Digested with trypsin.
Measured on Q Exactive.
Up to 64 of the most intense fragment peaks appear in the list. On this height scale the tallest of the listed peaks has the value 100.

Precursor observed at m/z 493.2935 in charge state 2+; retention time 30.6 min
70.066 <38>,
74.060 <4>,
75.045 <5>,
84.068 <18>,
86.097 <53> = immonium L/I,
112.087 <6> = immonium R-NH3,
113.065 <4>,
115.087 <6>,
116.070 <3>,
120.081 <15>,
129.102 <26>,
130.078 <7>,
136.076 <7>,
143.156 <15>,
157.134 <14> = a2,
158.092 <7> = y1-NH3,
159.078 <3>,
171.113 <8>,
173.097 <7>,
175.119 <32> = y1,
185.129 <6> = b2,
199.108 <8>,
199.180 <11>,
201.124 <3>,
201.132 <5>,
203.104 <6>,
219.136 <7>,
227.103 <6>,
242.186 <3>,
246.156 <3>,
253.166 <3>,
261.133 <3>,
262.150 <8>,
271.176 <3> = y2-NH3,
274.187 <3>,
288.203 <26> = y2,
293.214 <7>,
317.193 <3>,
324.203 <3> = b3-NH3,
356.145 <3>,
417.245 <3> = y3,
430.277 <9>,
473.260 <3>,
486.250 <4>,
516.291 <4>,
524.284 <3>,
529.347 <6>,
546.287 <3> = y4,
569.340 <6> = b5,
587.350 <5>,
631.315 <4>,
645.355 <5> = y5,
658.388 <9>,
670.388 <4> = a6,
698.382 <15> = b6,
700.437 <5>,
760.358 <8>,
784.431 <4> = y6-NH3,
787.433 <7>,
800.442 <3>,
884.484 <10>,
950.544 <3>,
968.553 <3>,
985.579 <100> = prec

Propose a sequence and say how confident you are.
AIRVEELR
Reliability: 99%
Probably co-isolated: TPEEVLAAR (2+), giving 199.108 -> b2; 246.156 -> y2; 317.193 -> y3; 430.277 -> y4; 529.347 -> y5; 658.388 -> y6; 787.433 -> y7; 884.484 -> y8